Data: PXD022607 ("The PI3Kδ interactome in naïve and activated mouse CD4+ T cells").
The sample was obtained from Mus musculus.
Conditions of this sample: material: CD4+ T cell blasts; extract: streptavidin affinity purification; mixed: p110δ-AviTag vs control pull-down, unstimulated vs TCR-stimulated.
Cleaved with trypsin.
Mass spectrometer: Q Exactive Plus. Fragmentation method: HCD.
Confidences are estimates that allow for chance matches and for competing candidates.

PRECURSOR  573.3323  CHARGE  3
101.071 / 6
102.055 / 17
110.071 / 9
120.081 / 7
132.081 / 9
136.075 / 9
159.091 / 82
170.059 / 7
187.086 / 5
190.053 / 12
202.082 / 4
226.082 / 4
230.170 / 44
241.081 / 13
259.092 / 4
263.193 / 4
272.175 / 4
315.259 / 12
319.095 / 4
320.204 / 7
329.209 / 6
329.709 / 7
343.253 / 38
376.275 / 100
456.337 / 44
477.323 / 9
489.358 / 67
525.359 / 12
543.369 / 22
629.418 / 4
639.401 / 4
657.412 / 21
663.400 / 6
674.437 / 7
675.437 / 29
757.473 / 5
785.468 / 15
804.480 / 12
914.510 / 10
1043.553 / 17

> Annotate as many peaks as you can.
376.275 -> y1, 489.358 -> y2, 675.437 -> y3, 804.480 -> y4, 343.253 -> b1, 456.337 -> b2, 543.369 -> b3, 657.412 -> b4, 785.468 -> b5, 914.510 -> b6, 1043.553 -> b7, 329.709 -> y3-NH3^2, 525.359 -> b3-H2O, 639.401 -> b4-H2O, 315.259 -> a1, 629.418 -> a4, 757.473 -> a5, 202.082 -> int SN, 241.081 -> int EE-H2O, 259.092 -> int EE, 101.071 -> imm. Q, 102.055 -> imm. E, 159.091 -> imm. W, 230.170 -> tag ion

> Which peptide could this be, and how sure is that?
1) [+229.1629]-ILSNQEEWLK[+229.1629]	0.99

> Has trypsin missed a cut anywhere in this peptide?
None were missed.

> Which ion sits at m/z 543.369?
It is b3 at m/z 543.369: the first 3 residues (ILS), charge 1+.